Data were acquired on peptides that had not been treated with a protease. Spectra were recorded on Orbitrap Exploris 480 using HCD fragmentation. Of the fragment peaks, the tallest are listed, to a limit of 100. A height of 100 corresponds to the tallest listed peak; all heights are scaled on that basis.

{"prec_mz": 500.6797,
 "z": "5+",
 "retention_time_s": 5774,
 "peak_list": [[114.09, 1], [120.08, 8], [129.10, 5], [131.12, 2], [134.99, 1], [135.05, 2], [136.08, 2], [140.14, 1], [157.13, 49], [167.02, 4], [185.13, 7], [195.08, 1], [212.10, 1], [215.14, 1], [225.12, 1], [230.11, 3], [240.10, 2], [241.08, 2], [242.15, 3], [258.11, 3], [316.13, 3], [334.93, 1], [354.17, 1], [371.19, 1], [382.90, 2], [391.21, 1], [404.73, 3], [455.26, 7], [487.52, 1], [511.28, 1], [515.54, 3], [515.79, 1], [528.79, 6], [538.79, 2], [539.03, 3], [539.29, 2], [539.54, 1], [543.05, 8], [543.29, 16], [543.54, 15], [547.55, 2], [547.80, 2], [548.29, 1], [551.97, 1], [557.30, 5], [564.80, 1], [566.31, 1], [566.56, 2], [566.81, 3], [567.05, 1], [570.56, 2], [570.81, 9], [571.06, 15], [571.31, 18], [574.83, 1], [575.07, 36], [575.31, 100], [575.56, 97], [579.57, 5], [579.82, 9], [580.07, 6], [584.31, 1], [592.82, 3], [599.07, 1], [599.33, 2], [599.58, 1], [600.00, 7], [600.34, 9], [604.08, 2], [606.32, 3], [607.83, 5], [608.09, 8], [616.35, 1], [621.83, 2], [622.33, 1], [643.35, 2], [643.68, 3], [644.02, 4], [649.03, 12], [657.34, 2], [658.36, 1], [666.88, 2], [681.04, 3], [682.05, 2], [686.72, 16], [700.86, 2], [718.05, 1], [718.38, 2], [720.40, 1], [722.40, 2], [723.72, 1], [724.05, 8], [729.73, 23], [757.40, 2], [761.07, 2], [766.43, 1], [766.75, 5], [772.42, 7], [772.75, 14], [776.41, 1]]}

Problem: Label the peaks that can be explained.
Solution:
m/z 404.73: y6++
m/z 455.26: y7++ +T
m/z 528.79: y8++ +F
m/z 592.82: y9++ +Q
m/z 657.34: y10++ +E
m/z 700.86: y11++ +S
m/z 757.40: y12++ +I
m/z 557.30: y13+++ +R
m/z 600.00: y14+++ +K
m/z 649.03: y15+++ +F
m/z 686.72: y16+++ +L
m/z 729.73: y17+++ +E
m/z 772.42: y18+++ +Q
m/z 185.13: b2 +AI
m/z 722.40: b12++
m/z 129.10: y1-H2O
m/z 720.40: y5-NH3
m/z 584.31: y9-NH3++
m/z 157.13: a2
m/z 371.19: internal IQE
m/z 120.08: imm(F)
m/z 600.34: y14+++ M+1
m/z 772.75: y18+++ M+1

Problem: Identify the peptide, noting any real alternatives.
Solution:
1. AIQELFKRISEQFTAMFRRK - confident

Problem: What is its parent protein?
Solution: Tubulin beta-3 chain (TUBB3, Q13509, Homo sapiens), residues 373 to 392; the same sequence is also encoded elsewhere (other genes: 5).

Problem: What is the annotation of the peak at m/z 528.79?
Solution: m/z 528.79 corresponds to y8++, i.e. the last 8 residues (FTAMFRRK), charge 2+.

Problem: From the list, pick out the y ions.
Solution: y6, y7, y8, y9, y10, y11, y12, y13, y14, y15, y16, y17 and y18.